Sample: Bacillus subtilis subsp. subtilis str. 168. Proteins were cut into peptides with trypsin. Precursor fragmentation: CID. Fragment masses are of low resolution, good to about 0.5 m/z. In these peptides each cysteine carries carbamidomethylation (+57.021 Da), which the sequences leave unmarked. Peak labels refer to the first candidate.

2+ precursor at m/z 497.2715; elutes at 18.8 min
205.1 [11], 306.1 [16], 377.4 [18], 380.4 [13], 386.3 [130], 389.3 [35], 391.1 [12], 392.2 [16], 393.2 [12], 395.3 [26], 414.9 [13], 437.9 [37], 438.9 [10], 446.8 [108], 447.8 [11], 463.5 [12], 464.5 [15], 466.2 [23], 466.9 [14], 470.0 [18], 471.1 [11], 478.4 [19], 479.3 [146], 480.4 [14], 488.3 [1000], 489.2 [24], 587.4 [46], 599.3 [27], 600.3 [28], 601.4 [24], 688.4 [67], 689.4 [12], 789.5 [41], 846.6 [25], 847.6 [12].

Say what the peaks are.
587.4 [y5] | 688.4 [y6 +T] | 789.5 [y7 +T] | 395.3 [y7^2] | 846.6 [y8 +G] | 386.3 [y7-H2O^2] | 389.3 [b4-H2O] | 689.4 [y6 isotope]

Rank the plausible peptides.
* FGTTVNNLK	99%

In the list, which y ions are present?
y5, y6, y7 and y8.

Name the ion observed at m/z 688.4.
The ion at m/z 688.4 is y6, corresponding to the last 6 residues (TVNNLK), charge 1+.

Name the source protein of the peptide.
Cell wall-binding protein YocH (yocH, O34669), residues 95 to 103.